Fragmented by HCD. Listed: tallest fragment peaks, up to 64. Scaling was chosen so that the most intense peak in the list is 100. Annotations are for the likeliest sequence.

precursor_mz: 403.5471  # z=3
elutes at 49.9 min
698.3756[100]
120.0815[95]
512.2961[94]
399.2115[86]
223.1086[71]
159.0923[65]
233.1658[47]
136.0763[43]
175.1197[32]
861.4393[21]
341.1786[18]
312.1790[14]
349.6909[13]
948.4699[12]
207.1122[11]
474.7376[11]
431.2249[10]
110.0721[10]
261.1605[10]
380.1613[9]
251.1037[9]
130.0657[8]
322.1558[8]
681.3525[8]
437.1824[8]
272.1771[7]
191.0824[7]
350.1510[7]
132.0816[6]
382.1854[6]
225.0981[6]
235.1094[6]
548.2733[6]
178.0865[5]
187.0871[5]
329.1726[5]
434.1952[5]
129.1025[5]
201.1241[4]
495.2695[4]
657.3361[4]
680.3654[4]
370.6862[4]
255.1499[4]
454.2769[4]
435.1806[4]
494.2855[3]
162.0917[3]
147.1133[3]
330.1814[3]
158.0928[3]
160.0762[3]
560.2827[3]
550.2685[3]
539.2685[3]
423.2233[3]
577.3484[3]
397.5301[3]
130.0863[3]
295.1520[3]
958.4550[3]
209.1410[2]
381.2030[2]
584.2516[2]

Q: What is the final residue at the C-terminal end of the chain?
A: The residue is arginine (R).

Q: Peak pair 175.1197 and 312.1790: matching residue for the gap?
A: The match is histidine (H): gap 137.0593, residue mass 137.0589.

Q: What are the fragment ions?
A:
- y1 +R, 175.1197
- y2 +H, 312.1790
- y3 +S, 399.2115
- y4 +L, 512.2961
- y5 +W, 698.3756
- y5++, 349.6909
- y6 +Y, 861.4393
- y6++, 431.2249
- y7 +S, 948.4699
- y7++, 474.7376
- y8++ +F, 548.2733
- b2 +LF, 261.1605
- y1-NH3, 158.0928
- y2-NH3, 295.1520
- y3-H2O, 381.2030
- y3-NH3, 382.1854
- y4-H2O, 494.2855
- y4-NH3, 495.2695
- y5-H2O, 680.3654
- y5-NH3, 681.3525
- y5-NH3++, 341.1786
- y8-H2O++, 539.2685
- b3-H2O, 330.1814
- a2, 233.1658
- LS internal, 201.1241
- FS-CO internal, 207.1122
- SY-CO internal, 223.1086
- SH internal, 225.0981
- FS internal, 235.1094
- SY internal, 251.1037
- YW-CO internal, 322.1558
- YW internal, 350.1510
- SYW internal, 437.1824
- SYWL internal, 550.2685
- FSYW internal, 584.2516
- H immonium, 110.0721
- F immonium, 120.0815
- Y immonium, 136.0763
- W immonium, 159.0923

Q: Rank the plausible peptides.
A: LFSYWLSHR
Est. probability: 99%
Runners-up: nothing close

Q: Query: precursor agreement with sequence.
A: The calculated m/z is 403.5452, so the error is +4.7 ppm.

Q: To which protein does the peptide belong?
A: Spermatogenesis-associated protein 20 (SPATA20, Q8TB22), residues 277 to 285.

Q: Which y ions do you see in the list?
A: y1, y2, y3, y4, y5, y6, y7 and y8.